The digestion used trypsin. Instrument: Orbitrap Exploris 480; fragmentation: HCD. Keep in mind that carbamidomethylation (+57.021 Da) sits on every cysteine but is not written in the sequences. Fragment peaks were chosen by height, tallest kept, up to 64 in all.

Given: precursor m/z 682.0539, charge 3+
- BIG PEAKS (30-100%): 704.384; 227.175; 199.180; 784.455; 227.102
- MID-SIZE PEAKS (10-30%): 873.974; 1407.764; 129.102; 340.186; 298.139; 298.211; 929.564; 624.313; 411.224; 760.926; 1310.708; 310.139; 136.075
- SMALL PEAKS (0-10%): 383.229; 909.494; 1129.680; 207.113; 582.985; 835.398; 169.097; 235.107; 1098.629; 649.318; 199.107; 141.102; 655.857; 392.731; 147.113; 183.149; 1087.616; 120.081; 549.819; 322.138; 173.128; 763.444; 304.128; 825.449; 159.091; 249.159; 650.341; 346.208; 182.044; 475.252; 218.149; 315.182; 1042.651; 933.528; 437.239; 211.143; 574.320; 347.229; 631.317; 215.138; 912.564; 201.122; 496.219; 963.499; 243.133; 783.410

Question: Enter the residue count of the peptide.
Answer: 18 residues.

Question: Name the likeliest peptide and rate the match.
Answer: LLAPEIPPDWKPLVEQAK (0.99)

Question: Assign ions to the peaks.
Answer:
129.102: y1-18
141.102: int. AP-28
147.113: y1
159.091: immonium W
169.097: int. AP
183.149: int. IP-28
199.107: int. PE-28
199.180: a2
201.122: y2-17
211.143: int. IP
215.138: int. EI-28
218.149: y2
227.102: int. PE
227.175: b2
243.133: int. EI
298.139: int. APE
298.211: b3
310.139: int. PPD
315.182: int. WK
340.186: int. PEI
346.208: y3
392.731: y7^2
411.224: int. LAPE
437.239: int. PEIP
475.252: y4
496.219: int. PPDW
549.819: y9^2
574.320: y5
582.985: y15^3
624.313: int. PPDWK
649.318: int. PEIPPD
655.857: y11^2
704.384: y12^2
760.926: y13^2
784.455: y7
825.449: y14^2
873.974: y15^2
909.494: y16^2
1098.629: y9
1310.708: y11
1407.764: y12